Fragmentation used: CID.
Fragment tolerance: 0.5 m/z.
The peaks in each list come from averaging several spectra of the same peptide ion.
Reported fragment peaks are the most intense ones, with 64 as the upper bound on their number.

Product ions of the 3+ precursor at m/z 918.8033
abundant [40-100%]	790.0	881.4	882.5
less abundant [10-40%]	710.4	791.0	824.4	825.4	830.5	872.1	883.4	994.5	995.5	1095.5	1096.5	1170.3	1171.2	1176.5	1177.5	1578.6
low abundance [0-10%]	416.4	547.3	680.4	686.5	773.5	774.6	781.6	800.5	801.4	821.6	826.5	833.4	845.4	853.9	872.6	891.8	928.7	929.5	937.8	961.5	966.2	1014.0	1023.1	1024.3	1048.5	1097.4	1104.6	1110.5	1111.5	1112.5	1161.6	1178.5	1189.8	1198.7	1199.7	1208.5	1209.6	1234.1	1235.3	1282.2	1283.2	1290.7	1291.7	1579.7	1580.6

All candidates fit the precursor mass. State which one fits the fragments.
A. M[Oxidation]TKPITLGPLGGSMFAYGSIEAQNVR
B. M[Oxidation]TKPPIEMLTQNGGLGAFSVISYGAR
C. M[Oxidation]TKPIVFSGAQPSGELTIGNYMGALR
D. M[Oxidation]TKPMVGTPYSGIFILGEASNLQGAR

Answer: C (M[Oxidation]TKPIVFSGAQPSGELTIGNYMGALR).

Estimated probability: 0.99
Assignments: y8 (881.4), y8 isotope (882.5), y15++ (790.0), b11 (1176.5), y10 (1095.5), y9 (994.5), y10 isotope (1096.5), b11 isotope (1177.5), b22++ (1170.3), y7 (824.4), y9 isotope (995.5), b17-H2O++ (872.1), b16++ (830.5), y6 (710.4), b24++ (1234.1), b21++ (1104.6), b25++ (1290.7), b19++ (966.2), b20++ (1023.1), b18++ (937.8), b16-H2O++ (821.6), b7 (833.4), b10 (1048.5), y11 (1208.5), y5 (547.3), y11 isotope (1209.6), b6 (686.5), y16++ (853.9), b23++ (1198.7), y19++ (961.5), b20-H2O++ (1014.0)